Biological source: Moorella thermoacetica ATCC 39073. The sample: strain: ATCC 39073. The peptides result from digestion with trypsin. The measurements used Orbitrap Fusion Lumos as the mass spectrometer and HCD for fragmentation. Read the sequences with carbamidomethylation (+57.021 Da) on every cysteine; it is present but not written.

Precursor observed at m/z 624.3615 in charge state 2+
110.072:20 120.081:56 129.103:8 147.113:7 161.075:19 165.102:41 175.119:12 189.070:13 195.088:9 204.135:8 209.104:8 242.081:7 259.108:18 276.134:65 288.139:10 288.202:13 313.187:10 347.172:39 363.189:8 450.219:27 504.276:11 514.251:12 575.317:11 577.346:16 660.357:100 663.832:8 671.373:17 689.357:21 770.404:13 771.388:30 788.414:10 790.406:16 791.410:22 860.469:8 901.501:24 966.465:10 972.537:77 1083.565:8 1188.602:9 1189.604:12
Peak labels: 147.113 (y1); 204.135 (y2); 671.373 (y7); 195.088 (b2); 577.346 (b6); 860.469 (b9); 129.103 (y1-H2O); 110.072 (immonium H)
Top hit: HGGVLLPADLAGK
Confidence in the match: 90%
Competing matches: none
Modified residues: none
Calculated mass: 1246.7034 Da
Bond coverage: 5 of 12
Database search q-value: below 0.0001
Neutral mass: 1246.708 Da
Probably mixed in: GMVAIAHNGNLTNASELR (3+), giving 175.119 (y1); 189.070 (b2); 288.139 (b3); 288.202 (y2); 504.276 (y4); 575.317 (y5); 689.357 (y6); 790.406 (y7); 1188.602 (y11)